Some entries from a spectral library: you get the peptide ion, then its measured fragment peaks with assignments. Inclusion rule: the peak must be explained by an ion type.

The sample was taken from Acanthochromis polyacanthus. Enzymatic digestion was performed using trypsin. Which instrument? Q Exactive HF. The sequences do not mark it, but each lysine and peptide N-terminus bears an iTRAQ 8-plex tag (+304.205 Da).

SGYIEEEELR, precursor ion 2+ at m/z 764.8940
102.055  14 = imm(E); 112.087  8 = imm(R-17); 136.076  13 = imm(Y); 158.093  18 = y1-17; 175.119  100 = y1
241.081  7 = internal-EE-18; 259.092  16 = internal-EE; 271.176  15 = y2-17; 288.203  85 = y2; 305.211  12 = tag ion
370.125  4 = internal-EEE-18; 388.135  5 = internal-EEE; 392.242  22 = b1; 417.246  17 = y3; 449.262  15 = b2
546.289  22 = y4; 584.338  13 = a3; 612.329  24 = b3; 675.335  21 = y5; 725.410  11 = b4
804.375  15 = y6; 854.457  18 = b5; 917.458  14 = y7; 983.494  9 = b6; 1080.521  7 = y8
1112.538  11 = b7; 1137.538  28 = y9; 1223.570  11 = b8-18; 1241.584  14 = b8
Assignment confidence: near certain, 99%

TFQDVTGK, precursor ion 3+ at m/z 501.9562
101.071  22 = imm(Q); 305.210  40 = tag ion; 391.161  6 = internal-FQD; 406.257  54 = b1; 451.317  100 = y1
508.337  68 = y2; 525.330  7 = a2; 535.315  15 = b2-18; 553.329  36 = b2; 609.386  64 = y3
681.380  18 = b3; 796.415  84 = b4
Assignment confidence: near certain, 99%

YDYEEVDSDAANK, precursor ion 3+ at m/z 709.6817
102.055  49 = imm(E); 136.076  40 = imm(Y); 274.105  9 = internal-SDA; 300.082  21 = internal-DSD-18; 305.210  49 = tag ion
318.093  15 = internal-DSD; 451.316  81 = y1; 468.274  46 = b1; 548.333  17 = y2-17; 565.359  76 = y2
583.301  80 = b2; 636.396  53 = y3; 707.436  22 = y4; 746.363  43 = b3; 875.407  60 = b4
909.489  8 = y6; 976.458  11 = a5; 1004.450  100 = b5; 1024.520  10 = y7; 1103.514  21 = b6
1218.544  10 = b7
Assignment confidence: near certain, 99%

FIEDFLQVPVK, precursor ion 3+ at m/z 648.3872
101.071  16 = imm(Q); 102.055  10 = imm(E); 305.210  31 = tag ion; 451.316  100 = y1; 452.276  13 = b1
550.385  13 = y2; 565.362  17 = b2; 694.409  7 = b3; 746.507  6 = y4; 809.431  51 = b4
956.498  38 = b5; 1069.589  20 = b6; 1197.653  13 = b7
Assignment confidence: near certain, 99%